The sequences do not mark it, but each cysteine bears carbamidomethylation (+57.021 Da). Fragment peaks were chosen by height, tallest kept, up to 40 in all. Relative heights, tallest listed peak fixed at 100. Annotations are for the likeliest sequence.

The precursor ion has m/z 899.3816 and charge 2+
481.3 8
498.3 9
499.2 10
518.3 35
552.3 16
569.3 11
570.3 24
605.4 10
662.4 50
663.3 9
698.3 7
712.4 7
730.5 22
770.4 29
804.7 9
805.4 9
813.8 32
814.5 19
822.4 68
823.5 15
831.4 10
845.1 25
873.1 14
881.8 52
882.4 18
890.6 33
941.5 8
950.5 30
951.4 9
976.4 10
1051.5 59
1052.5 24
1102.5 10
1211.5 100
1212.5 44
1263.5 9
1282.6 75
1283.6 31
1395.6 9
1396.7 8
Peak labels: 498.3 [b6-H2O+], 499.2 [b6-NH3+], 518.3 [y5+], 569.3 [b7-H2O+], 570.3 [b7-NH3+], 605.4 [y6+], 662.4 [y7+], 663.3 [y7+ M+1], 698.3 [y13++], 730.5 [b8-NH3+], 770.4 [y15++], 805.4 [y8-NH3+], 813.8 [y16++], 822.4 [y8+], 823.5 [y8+ M+1], 831.4 [b9-NH3+], 890.6 [parent-H2O++], 950.5 [y9+], 951.4 [y9+ M+1], 976.4 [b10+], 1051.5 [y10+], 1052.5 [y10+ M+1], 1211.5 [y11+], 1212.5 [y11+ M+1], 1263.5 [b13-NH3+], 1282.6 [y12+], 1283.6 [y12+ M+1], 1395.6 [y13+], 1396.7 [y13+ M+1]
Assignment: GNSGSLACTQCGSGGTQR - confident
Chemical formula: C66H112N26O29S2
Calculated mass: 1796.7530 Da
Explained intensity: 81%
Backbone bonds with an ion: 11 of 17
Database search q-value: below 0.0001
Precursor neutral mass: 1796.749 Da
Order not fixed by the main ion series: G1-N2, G4-S5, G14-R18

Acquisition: The biological source of the sample is Magallana gigas. Experimental condition: material: gill mitochondria; extract: phosphoprotein-enriched mitochondrial proteins. The protease here was trypsin. Low-resolution MS/MS; allow 0.5 m/z on fragment masses.